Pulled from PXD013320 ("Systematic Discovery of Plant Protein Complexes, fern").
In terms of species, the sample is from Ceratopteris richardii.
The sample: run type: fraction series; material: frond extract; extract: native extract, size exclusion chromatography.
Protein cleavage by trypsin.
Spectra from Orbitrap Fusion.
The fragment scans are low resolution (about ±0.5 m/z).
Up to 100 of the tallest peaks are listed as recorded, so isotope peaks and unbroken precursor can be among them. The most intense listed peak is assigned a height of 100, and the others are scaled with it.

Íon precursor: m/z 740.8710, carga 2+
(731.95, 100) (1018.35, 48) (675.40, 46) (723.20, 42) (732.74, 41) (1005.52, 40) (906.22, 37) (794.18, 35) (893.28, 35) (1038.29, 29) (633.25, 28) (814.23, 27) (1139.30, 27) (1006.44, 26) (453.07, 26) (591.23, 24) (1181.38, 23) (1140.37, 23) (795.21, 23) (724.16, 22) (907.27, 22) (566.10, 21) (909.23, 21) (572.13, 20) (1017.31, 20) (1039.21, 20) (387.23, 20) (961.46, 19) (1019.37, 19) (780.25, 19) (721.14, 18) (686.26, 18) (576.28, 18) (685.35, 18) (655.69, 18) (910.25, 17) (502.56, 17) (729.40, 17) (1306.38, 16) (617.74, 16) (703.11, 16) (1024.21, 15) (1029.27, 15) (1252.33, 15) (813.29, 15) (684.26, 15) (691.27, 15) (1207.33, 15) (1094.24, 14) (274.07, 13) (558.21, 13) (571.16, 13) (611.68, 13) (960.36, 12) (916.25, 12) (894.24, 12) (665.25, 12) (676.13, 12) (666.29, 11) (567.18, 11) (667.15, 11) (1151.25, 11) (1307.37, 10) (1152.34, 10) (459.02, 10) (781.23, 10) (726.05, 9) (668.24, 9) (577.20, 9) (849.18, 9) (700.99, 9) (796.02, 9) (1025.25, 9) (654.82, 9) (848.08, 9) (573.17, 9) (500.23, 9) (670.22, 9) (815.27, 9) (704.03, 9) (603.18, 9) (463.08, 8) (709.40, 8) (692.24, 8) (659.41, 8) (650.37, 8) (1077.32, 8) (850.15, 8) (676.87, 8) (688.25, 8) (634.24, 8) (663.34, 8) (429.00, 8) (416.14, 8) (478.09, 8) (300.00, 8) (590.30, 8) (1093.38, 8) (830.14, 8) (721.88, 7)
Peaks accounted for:
- y5, 576.28
- y6 +G, 633.25
- y7 +F, 780.25
- y8 +E, 909.23
- y9 +E, 1038.29
- y11 +TL, 1252.33
- y12^2 +P, 675.40
- b5, 572.13
- y5-H2O, 558.21
- b7-H2O, 830.14
- prec-H2O^2, 731.95
- b5+i, 573.17
- y5+i, 577.20
- y6+i, 634.24
- y7+i, 781.23
- y9+i, 1039.21
Sequences that fit:
- MPTLEEFGTNLTK: confident
Molecular formula: C65H105N15O22S; Theoretical neutral mass: 1479.7279 Da; Explained intensity: 22%; Backbone bonds with an ion: 7 of 12; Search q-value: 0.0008; Order not fixed by the main ion series: T3-L4, T9-K13